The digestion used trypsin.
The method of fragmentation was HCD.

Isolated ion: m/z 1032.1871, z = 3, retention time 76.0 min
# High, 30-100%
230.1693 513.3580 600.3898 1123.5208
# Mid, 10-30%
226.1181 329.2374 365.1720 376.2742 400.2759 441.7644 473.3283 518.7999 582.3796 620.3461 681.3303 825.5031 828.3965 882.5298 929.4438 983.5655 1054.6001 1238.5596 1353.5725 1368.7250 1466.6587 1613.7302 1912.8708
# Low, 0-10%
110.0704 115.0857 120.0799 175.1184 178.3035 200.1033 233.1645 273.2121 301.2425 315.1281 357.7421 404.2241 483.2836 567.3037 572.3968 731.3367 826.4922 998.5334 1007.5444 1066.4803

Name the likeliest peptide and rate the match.
[TMT6plex]-VALSPQGTAQGELFLDDGHTFNYQTR 99%

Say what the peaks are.
600.3898  b4
1123.5208  y9
513.3580  b3
230.1693  intact tag
929.4438  y7
1353.5725  y11
400.2759  b2
1613.7302  y13
983.5655  b8
1238.5596  y10
825.5031  b6
828.3965  y6
1466.6587  y12
582.3796  b4-H2O
1054.6001  b9
329.2374  b1
226.1181  internal PQ
681.3303  y5
1368.7250  b12
1912.8708  y16
882.5298  b7
301.2425  a1
175.1184  y1
315.1281  internal QGE
572.3968  a4
110.0704  imm. H
120.0799  imm. F
404.2241  y3
200.1033  internal AQ

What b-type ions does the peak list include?
b1, b2, b3, b4, b6, b7, b8, b9 and b12.